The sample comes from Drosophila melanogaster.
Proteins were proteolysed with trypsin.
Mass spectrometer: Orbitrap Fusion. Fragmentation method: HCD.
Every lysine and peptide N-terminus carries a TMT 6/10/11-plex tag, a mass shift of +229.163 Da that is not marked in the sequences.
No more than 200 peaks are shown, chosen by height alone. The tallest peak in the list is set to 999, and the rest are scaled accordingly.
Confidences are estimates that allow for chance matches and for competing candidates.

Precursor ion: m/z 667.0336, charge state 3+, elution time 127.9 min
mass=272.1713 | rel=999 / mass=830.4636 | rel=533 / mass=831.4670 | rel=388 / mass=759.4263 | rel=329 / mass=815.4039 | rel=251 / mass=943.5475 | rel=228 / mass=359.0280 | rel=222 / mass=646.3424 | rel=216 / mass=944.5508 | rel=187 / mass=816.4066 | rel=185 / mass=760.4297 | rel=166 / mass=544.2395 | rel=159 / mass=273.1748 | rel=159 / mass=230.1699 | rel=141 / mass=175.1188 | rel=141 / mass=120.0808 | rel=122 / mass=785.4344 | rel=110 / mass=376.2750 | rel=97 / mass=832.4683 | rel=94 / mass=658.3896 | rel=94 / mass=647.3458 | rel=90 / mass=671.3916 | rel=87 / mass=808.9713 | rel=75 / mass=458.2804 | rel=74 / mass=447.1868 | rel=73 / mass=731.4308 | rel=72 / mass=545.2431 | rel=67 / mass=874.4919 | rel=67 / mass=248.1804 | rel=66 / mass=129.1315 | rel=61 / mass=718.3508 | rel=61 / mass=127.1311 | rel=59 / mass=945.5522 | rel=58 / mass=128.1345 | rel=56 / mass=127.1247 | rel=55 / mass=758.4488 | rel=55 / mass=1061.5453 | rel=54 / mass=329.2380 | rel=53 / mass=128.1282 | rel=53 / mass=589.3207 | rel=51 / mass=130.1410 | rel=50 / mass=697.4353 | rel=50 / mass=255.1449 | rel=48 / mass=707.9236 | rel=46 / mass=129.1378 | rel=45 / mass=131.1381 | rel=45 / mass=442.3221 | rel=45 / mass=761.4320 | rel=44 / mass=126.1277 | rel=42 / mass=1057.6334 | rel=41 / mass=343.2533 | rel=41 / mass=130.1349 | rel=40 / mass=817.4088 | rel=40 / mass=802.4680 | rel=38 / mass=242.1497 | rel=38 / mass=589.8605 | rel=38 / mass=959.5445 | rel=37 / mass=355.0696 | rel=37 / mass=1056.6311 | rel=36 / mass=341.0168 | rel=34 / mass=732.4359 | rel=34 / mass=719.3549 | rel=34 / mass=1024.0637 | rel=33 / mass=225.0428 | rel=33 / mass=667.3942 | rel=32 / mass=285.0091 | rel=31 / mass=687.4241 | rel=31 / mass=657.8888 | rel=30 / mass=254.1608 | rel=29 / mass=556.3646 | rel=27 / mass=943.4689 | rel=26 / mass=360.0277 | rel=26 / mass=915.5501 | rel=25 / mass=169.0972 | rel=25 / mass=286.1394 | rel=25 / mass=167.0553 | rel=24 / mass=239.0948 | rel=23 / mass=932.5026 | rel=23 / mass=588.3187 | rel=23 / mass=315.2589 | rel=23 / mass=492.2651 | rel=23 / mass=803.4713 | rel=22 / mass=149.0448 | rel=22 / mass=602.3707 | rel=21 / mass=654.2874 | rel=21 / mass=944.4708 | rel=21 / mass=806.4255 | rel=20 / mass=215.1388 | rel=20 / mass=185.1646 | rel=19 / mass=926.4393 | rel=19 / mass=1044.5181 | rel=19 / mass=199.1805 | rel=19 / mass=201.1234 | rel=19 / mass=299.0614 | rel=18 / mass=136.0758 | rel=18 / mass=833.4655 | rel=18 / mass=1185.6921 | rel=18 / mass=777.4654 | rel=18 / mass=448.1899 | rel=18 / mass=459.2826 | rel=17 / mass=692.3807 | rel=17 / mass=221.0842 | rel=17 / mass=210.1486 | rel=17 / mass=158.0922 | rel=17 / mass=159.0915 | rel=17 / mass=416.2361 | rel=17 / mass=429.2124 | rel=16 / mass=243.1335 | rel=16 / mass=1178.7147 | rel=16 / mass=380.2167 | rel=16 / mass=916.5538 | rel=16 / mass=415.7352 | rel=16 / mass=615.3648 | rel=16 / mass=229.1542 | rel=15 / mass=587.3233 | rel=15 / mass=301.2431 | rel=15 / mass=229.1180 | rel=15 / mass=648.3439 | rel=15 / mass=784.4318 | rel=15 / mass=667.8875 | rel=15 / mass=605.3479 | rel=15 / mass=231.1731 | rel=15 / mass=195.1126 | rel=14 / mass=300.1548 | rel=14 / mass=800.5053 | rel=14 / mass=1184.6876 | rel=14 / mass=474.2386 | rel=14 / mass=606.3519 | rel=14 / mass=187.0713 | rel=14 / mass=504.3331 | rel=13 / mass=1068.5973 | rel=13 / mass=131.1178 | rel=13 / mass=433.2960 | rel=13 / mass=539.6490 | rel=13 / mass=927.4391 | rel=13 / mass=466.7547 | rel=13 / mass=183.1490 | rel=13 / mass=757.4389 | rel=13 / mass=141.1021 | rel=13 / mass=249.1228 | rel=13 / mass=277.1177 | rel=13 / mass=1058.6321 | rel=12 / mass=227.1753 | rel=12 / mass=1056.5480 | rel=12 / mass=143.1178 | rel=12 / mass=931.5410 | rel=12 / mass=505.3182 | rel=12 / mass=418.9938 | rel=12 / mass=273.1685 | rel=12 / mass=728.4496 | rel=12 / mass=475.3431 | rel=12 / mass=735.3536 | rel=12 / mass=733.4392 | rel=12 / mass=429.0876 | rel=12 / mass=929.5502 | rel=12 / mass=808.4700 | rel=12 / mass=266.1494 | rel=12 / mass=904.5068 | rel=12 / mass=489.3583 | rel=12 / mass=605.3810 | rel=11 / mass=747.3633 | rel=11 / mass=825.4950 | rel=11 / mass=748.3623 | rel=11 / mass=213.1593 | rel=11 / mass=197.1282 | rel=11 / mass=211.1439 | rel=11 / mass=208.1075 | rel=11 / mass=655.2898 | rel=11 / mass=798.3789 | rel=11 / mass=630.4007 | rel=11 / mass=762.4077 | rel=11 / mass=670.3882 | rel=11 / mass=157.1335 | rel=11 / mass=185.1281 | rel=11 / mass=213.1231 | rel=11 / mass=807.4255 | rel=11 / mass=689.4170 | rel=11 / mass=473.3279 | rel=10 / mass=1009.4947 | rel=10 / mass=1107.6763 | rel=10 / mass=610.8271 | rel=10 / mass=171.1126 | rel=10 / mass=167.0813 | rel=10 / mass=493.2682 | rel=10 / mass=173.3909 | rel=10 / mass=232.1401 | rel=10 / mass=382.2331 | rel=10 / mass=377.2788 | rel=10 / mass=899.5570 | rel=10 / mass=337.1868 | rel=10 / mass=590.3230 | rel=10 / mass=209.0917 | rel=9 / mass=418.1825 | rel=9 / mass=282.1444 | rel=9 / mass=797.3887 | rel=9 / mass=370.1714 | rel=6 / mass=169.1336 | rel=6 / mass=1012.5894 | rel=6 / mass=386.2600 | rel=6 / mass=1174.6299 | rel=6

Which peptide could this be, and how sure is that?
* LDMGLALLQPPAYDPR (secure)

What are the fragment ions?
y1 175.12, y2 272.17, y6 718.35, y7 815.40, y8 943.47, y9 1056.55, b1 343.25, b2 458.28, b3 589.32, b4 646.34, b5 759.43, b6 830.46, b7 943.55, b8 1056.63, b9 1184.69, y1-NH3 158.09, y2-H2O 254.16, y2-NH3 255.14, y3-NH3 370.17, y7-H2O 797.39, y7-NH3 798.38, y8-NH3 926.44, y14-H2O²⁺ 762.41, a1 315.26, a5 731.43, a6 802.47, a7 915.55, int PA-CO 141.10, int GL-CO 143.12, int LA-CO 157.13, int PA 169.10, int GL 171.11, int LA 185.13, int PP 195.11, int LL-CO 199.18, int LL 227.18, int LQ 242.15, int PPA 266.15, int PPAY 429.21, int PAYD 447.19, int PPAYD 544.24, Y immonium 136.08, tag ion 230.17, tag reporter 126.13, tag reporter 127.12, tag reporter 127.13, tag reporter 128.13, tag reporter 128.13, tag reporter 129.13, tag reporter 129.14, tag reporter 130.13, tag reporter 130.14, tag reporter 131.14, tag ion M+1 231.17, y2 M+1 273.17, int PAYD M+1 448.19, b2 M+1 459.28, int PPAYD M+1 545.24, b3 M+1 590.32, b4 M+1 647.35, b4 M+2 648.34, y6 M+1 719.35, a5 M+1 732.44, a5 M+2 733.44, b5 M+1 760.43, b5 M+2 761.43, a6 M+1 803.47, y7 M+1 816.41, y7 M+2 817.41, b6 M+1 831.47, b6 M+2 832.47, b6 M+3 833.47, a7 M+1 916.55, y8-NH3 M+1 927.44, y8 M+1 944.47, b7 M+1 944.55, b7 M+2 945.55, b8 M+1 1057.63, b8 M+2 1058.63, b9 M+1 1185.69

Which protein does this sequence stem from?
GH14155p (Nepl14, Q9VCU2), residues 493 to 508.

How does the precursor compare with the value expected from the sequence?
Against the calculated m/z of 667.0343, the error is -1.1 ppm.

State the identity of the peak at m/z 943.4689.
m/z 943.4689 is y8: the last 8 residues (QPPAYDPR), charge 1+.